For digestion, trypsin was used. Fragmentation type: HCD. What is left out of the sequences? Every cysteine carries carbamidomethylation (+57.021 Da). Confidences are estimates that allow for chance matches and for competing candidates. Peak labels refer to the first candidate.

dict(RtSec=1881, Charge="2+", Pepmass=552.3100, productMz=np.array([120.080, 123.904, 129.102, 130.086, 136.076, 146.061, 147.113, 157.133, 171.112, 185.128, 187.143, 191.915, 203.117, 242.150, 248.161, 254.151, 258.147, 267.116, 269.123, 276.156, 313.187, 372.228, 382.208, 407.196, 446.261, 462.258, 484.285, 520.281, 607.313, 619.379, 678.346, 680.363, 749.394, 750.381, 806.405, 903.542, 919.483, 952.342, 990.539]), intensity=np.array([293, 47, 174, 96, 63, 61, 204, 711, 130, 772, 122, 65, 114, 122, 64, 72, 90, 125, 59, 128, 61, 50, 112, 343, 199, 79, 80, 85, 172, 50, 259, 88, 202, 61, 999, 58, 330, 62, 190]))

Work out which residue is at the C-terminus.
Lysine (K)

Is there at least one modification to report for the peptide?
Modifications to report: none.

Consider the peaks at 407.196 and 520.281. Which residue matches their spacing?
gap=113.085; residue=leucine or isoleucine (L/I); residue mass=113.084

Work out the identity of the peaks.
- 129.102: y1-H2O
- 130.086: y1-NH3
- 147.113: y1
- 157.133: a2
- 171.112: int IG
- 185.128: b2
- 242.150: int AIG
- 258.147: y2-H2O
- 276.156: y2
- 313.187: int AIGA
- 407.196: y3
- 520.281: y4
- 607.313: y5
- 678.346: y6
- 749.394: y7
- 806.405: y8
- 919.483: y9
- 990.539: y10

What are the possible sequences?
IAIGAASIMEK (secure, 99%)